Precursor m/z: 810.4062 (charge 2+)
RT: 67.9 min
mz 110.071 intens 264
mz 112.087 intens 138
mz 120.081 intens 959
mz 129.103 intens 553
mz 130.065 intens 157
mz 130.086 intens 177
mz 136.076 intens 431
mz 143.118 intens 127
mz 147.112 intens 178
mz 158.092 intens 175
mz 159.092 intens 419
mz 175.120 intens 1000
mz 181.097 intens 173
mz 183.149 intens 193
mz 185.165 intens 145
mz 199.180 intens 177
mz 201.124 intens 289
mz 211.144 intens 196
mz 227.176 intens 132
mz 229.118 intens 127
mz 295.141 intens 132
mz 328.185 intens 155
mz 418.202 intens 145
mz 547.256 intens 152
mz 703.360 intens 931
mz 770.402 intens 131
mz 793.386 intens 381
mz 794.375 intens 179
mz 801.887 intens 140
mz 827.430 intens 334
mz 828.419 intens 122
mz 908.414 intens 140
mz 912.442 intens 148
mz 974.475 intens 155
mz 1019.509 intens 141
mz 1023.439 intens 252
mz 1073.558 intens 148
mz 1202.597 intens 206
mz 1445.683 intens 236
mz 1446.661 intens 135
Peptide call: VDLLRDDFVEQDR, probability 99%
PTMs: none
Monoisotopic mass: 1618.7951 Da
Error: +1.7 ppm
Measured neutral mass: 1618.798 Da
Termini: one end was not made by the enzyme
Fragment matches: immonium R-NH3 (112.087); immonium F (120.081); y1-NH3+ (158.092); y1+ (175.120); internal LL-CO (199.180); internal DL-CO (201.124); internal LL (227.176); internal DL (229.118); b3+ (328.185); y3+ (418.202); y4+ (547.256); y11++ (703.360); y6+ (793.386); parent-NH3++ (801.887); b7+ (827.430); y7+ (908.414); b8+ (974.475); y8+ (1023.439); b9+ (1073.558); b10+ (1202.597); b12+ (1445.683)

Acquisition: Peptides were produced with trypsin as the protease. Fragmentation technique: HCD.